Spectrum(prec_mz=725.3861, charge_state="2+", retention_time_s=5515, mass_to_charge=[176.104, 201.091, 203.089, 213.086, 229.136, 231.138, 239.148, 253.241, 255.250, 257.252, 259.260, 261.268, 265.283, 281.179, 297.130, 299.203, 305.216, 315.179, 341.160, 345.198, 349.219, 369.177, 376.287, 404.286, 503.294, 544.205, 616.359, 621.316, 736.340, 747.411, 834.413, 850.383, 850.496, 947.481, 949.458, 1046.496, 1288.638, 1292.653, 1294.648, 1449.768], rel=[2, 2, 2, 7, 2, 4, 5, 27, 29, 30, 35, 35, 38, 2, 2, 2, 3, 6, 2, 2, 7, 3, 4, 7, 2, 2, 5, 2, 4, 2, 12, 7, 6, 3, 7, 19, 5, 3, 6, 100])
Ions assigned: tag ion 305.216 | a1 376.287 | b1 404.286 | y4 503.294 | b3 616.359 | b4 747.411 | y7 834.413 | b6 947.481 | y8 949.458 | y9 1046.496 | precursor 1449.768
Best hit: (tmtpro)-VPDMAEIQSR [fairly confident]
Modified residues: a TMTpro tag on the N-terminus | Chemical formula: C55[13C]7H105N15[15N]2O20S | Theoretical neutral mass: 1448.7618 Da | Bonds covered: 5 of 9 | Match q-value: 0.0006 | Residues whose order the peaks leave open: A5-E6, I7-R10

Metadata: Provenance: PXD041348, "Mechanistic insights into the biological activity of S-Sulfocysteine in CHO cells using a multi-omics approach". Sample origin: Cricetulus griseus. The sample: run type: fraction series; strain: CHO-K1 GS; material: cells; extract: tryptic peptides, high pH reversed-phase fraction; fraction: fraction 2. The digestion used trypsin. The mass spectrometer used for acquisition was timsTOF Pro.